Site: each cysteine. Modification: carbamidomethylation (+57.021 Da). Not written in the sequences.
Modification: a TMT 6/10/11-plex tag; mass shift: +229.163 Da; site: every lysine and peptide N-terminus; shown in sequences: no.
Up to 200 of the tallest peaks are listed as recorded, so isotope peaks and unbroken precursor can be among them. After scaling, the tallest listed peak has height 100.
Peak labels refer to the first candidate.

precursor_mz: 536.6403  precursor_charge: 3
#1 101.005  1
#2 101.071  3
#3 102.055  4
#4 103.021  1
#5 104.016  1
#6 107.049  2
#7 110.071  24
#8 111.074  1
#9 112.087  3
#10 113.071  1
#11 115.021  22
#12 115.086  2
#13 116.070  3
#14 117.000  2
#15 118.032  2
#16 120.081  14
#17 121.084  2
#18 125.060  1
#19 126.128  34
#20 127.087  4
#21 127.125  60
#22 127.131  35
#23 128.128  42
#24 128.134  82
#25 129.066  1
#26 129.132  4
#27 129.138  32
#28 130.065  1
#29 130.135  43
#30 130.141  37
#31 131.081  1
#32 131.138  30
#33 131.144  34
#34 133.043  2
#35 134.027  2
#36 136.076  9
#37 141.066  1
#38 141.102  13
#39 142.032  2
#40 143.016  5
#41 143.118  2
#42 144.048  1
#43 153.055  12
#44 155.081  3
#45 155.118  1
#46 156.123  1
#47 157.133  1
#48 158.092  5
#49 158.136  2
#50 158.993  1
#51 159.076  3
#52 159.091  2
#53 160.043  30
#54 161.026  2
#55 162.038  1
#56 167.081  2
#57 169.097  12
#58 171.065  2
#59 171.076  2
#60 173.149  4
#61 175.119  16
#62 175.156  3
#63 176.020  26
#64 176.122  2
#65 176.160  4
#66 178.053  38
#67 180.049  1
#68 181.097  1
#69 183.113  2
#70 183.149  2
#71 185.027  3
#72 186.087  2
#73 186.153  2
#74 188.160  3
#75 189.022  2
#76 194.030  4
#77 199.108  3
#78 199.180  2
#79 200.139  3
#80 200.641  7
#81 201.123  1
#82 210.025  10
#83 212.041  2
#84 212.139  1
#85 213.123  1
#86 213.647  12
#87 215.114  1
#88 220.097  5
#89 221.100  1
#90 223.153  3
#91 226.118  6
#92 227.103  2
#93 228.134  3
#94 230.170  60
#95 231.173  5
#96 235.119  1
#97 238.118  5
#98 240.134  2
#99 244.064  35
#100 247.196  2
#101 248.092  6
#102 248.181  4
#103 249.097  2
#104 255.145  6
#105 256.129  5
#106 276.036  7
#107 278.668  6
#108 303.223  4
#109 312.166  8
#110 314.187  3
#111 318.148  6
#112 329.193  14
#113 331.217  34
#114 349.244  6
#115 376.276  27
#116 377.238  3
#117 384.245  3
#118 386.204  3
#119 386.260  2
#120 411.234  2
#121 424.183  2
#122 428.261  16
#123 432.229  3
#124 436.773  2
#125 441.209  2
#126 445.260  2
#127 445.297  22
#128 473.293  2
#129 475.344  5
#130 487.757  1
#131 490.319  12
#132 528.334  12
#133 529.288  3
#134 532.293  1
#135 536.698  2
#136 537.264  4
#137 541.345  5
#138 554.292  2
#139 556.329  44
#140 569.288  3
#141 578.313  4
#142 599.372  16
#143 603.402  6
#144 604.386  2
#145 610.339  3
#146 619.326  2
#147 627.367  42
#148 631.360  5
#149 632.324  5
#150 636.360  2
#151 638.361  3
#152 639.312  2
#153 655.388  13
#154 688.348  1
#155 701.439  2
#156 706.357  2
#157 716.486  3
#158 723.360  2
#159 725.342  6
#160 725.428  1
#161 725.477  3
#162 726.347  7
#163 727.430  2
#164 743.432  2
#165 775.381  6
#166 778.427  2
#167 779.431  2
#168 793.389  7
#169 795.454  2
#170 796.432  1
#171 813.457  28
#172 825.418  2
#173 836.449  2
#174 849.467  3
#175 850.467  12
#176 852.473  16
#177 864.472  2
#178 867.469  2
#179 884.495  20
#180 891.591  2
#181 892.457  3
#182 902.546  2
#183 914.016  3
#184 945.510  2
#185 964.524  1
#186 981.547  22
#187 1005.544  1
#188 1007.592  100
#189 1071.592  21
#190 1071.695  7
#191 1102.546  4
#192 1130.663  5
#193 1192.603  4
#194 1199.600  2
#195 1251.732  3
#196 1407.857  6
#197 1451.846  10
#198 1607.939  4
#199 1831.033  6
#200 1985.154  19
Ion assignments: 175.119: y1 +R | 329.193: y3 +GP | 428.261: y4 +V | 541.345: y5 +L | 655.388: y6 +N | 813.457: y8 +SA | 884.495: y9 +A | 981.547: y10 +P | 331.217: b1 +T | 556.329: b3 +PQ | 627.367: b4 +A | 795.454: b6 +PA | 158.092: y1-NH3 | 255.145: y2-NH3 | 312.166: y3-NH3 | 411.234: y4-NH3 | 638.361: y6-NH3 | 796.432: y8-NH3 | 867.469: y9-NH3 | 964.524: y10-NH3 | 610.339: b4-NH3 | 778.427: b6-NH3 | 864.472: b7-H2O | 303.223: a1 | 528.334: a3 | 599.372: a4 | 238.118: int(PAS-H2O) | 240.134: int(APA) | 256.129: int(PAS) | 386.204: int(SANL) | 441.209: int(PASAN) | 554.292: int(PASANL) | 101.071: imm(Q) | 112.087: imm(R-NH3) | 230.170: tag ion | 126.128: reporter ion | 127.125: reporter ion | 127.131: reporter ion | 128.128: reporter ion | 128.134: reporter ion | 129.132: reporter ion | 129.138: reporter ion | 130.135: reporter ion | 130.141: reporter ion | 131.138: reporter ion | 131.144: reporter ion | 176.122: y1 M+1 | 231.173: tag ion M+1
Rank 1: TPQAPASANLVGPR
Conf.: 0.99
Modifications: only the fixed ones | Formula: C67[13C]4H119N20[15N]O21 | Theoretical neutral mass: 1606.8994 Da | Explained intensity: 50% | Backbone bonds with an ion: 10 of 13 | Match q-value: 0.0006 | Precursor neutral mass: 1606.899 Da | Order taken from the database: P2-Q3, S7-A8, G12-P13

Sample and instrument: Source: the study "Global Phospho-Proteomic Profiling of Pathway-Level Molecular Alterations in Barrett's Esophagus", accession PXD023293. The sample was obtained from Homo sapiens. Conditions of this sample: material: esophageal biopsy; multiplexed: Barrett's esophagus, paired adjacent normal and non-Barrett's control biopsies. Enzyme: trypsin. Acquisition instrument: Q Exactive HF-X. These are deconvoluted peaks, so an ion of higher charge, the precursor included, can appear at its 1+ m/z.